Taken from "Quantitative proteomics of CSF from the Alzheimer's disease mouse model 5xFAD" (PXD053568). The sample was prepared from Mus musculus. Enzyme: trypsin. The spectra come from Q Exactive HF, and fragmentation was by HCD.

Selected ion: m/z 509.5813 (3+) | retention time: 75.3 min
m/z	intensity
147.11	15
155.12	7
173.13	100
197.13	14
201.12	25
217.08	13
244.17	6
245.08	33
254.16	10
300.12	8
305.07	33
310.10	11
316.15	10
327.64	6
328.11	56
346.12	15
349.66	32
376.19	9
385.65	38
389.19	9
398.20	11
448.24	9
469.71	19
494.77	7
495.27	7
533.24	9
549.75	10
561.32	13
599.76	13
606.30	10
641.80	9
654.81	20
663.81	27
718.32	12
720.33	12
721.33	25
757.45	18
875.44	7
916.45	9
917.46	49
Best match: SLDLSTDPVLATEK, carrying a calcium ion in place of two protons (+37.947 Da) at an undetermined site
Match confidence: 0.90
Also possible: none
Neutral mass: 1525.722 Da
Peak labels: 147.11 -> y1 | 173.13 -> a2 | 201.12 -> b2 | 316.15 -> b3 | 448.24 -> y4 | 549.75 -> y10²⁺ | 561.32 -> y5 | 606.30 -> y11²⁺ | 654.81 -> y12-H2O²⁺ | 663.81 -> y12²⁺ | 757.45 -> y7